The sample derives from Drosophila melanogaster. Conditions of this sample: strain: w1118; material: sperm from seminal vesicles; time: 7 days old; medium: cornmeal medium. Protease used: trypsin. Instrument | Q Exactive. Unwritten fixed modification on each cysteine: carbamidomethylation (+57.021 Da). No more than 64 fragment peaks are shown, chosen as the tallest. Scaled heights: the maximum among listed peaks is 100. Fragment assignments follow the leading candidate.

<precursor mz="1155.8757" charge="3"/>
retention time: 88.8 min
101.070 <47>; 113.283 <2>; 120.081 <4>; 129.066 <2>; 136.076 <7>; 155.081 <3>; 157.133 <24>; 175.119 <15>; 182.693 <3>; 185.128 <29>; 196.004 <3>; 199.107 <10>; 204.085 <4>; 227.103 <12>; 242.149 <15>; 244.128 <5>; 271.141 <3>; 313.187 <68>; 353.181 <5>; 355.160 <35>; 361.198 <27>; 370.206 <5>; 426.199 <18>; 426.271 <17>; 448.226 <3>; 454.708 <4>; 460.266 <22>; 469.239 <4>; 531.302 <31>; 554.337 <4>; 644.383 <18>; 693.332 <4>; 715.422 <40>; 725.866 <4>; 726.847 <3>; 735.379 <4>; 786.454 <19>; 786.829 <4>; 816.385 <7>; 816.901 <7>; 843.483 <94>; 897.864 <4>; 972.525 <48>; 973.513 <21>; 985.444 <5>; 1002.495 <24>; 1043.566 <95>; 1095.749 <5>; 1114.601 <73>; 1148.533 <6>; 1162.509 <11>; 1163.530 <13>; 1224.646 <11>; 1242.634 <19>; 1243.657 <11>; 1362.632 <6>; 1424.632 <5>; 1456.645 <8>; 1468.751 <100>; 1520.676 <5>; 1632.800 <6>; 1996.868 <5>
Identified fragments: y1 at 175.119 | y2 at 361.198 | y3 at 460.266 | y4 at 531.302 | y5 at 644.383 | y6 at 715.422 | y7 at 786.454 | y8 at 843.483 | y9 at 972.525 | y10 at 1043.566 | y11 at 1114.601 | y14++ at 735.379 | y15 at 1632.800 | y15++ at 816.901 | y26++ at 1456.645 | y27++ at 1520.676 | b2 at 185.128 | b3 at 313.187 | b4 at 426.271 | b17 at 1996.868 | a2 at 157.133 | GA internal at 129.066 | PE-CO internal at 199.107 | PE internal at 227.103 | LQ internal at 242.149 | QLQ internal at 370.206 | imm(Q) at 101.070 | imm(Y) at 136.076
Top hit: ALQLQGMYEVHVDSM(+15.99)DYPEQ(+0.98)AAEGAALAVWR - 65%; or ALQLQGM(+15.99)YEVHVDSMDYPEQ(+0.98)AAEGAALAVWR - 20%
Localization is not certain.
From protein: Cytosol aminopeptidase (loopin-1, Q7K2S9) | Protein positions: 137-167 | Precursor neutral mass: 3464.605 Da